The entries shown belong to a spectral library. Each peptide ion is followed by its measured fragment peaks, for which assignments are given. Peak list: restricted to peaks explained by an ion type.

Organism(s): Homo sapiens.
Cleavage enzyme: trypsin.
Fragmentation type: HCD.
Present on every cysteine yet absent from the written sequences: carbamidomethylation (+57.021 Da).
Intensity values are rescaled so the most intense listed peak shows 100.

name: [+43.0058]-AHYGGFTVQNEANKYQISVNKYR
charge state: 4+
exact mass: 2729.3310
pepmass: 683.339
101.071 -> 54 "immonium Q"
110.071 -> 52 "immonium H"
120.081 -> 39 "immonium F"
136.076 -> 40 "immonium Y"
175.119 -> 23 "y1"
252.109 -> 59 "b2"
380.164 -> 29 "b7-H2O^2"
415.172 -> 29 "b3"
529.214 -> 30 "b5"
580.320 -> 50 "y4"
676.282 -> 58 "b6"
742.406 -> 47 "y12^2"
759.314 -> 96 "b7-H2O"
766.420 -> 96 "y6"
777.329 -> 93 "b7"
806.927 -> 29 "y13^2"
807.431 -> 32 "y13^2+i"
855.442 -> 35 "y14-NH3^2"
858.386 -> 34 "b8-H2O"
863.947 -> 100 "y14^2"
876.395 -> 28 "b8"
879.505 -> 43 "y7"
919.464 -> 93 "y15-NH3^2"
927.976 -> 58 "y15^2"
1007.567 -> 42 "y8"
1170.631 -> 42 "y9"
Estimated probability: 99%

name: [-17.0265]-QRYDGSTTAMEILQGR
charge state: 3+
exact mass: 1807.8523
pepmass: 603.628
158.093 -> 7 "y1-NH3"
175.120 -> 18 "y1"
232.142 -> 34 "y2"
242.151 -> 9 "int(LQ)"
261.092 -> 18 "int(ME)"
342.190 -> 7 "y3-H2O"
343.174 -> 11 "y3-NH3"
360.201 -> 53 "y3"
437.691 -> 10 "b8-H2O^2"
473.211 -> 9 "b9-H2O^2"
473.286 -> 100 "y4"
546.234 -> 28 "b4"
586.371 -> 79 "y5"
672.277 -> 10 "b6-H2O"
690.289 -> 22 "b6"
697.403 -> 12 "y6-H2O"
715.414 -> 66 "y6"
773.326 -> 13 "b7-H2O"
791.336 -> 6 "b7"
846.456 -> 34 "y7"
874.375 -> 30 "b8-H2O"
892.387 -> 13 "b8"
917.496 -> 10 "y8"
935.427 -> 12 "a9"
945.410 -> 6 "b9-H2O"
963.422 -> 46 "b9"
1094.462 -> 11 "b10"
1223.507 -> 20 "b11"
Estimated probability: 99%

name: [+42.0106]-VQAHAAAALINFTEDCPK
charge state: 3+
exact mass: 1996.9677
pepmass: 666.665
101.071 -> 26 "immonium Q"
110.071 -> 25 "immonium H"
120.081 -> 48 "immonium F"
129.102 -> 16 "y1-H2O"
147.113 -> 17 "y1"
242.150 -> 27 "a2"
244.166 -> 26 "y2"
346.182 -> 16 "b7^2"
381.700 -> 20 "b8^2"
620.322 -> 23 "b6"
648.271 -> 18 "y5"
691.353 -> 30 "b7"
749.315 -> 42 "y6"
762.390 -> 100 "b8"
875.475 -> 65 "b9"
896.381 -> 30 "y7"
1010.430 -> 45 "y8"
Estimated probability: 99%